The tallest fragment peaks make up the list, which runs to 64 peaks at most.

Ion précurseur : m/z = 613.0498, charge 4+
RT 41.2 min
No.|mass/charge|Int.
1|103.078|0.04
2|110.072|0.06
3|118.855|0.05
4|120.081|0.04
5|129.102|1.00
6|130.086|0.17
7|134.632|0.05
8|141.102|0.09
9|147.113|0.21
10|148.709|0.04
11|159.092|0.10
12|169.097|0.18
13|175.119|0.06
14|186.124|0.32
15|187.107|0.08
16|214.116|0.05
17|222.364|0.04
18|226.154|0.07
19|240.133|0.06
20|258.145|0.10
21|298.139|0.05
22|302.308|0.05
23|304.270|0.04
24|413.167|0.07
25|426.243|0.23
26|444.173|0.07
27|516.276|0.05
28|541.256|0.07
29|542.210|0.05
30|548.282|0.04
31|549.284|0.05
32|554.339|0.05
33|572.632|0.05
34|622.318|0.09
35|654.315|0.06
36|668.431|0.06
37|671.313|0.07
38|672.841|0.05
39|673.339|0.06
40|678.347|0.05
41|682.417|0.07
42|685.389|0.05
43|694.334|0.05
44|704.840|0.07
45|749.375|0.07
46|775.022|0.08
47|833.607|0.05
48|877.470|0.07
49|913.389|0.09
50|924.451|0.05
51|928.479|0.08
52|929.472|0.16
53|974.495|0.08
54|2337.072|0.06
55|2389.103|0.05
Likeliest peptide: KPAEDEWGKTPDAM(ox)KAAM(ox)ALEK
Match confidence: 90%
Modifications: oxidation on M14 and oxidation on M18
Molecular formula: C105H169N27O36S2
Theoretical neutral mass: 2448.1665 Da
Explained intensity: 49%
Bond coverage: 10 of 21
Source protein: Ferritin light chain (FTL, P02792)
Position in protein: 84-105
Measured neutral mass: 2448.170 Da
Stretches of unproven order: K1-P2, A3-D5, E6-G8, P11-D12, A13-M14, A17-E21
Fragment ions: 129.102 -> y1-H2O | 147.113 -> y1 | 130.086 -> y1-NH3 | 159.092 -> Imm-W | 258.145 -> y2-H2O | 622.318 -> y12-CH4SO++ | 913.389 -> b8 | 413.167 -> internal-PAED | 877.470 -> y8 | 226.154 -> b2 | 541.256 -> b5 | 749.375 -> y7 | 704.840 -> y13++ | 673.339 -> y13-CH4SO++ M+1 | 654.315 -> y12++ | 672.841 -> y13-CH4SO++ | 298.139 -> internal-PAE | 678.347 -> y6 | 516.276 -> y10-CH4SO++ | 548.282 -> y10++

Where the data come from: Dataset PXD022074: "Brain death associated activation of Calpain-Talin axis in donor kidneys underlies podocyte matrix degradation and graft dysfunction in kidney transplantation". Sample origin: Homo sapiens. Recorded for this sample: run type: fraction series; material: kidney cortex biopsy, pooled; fraction: gel slice 04. Digestion of the proteins employed trypsin. The spectra were recorded on Q Exactive HF.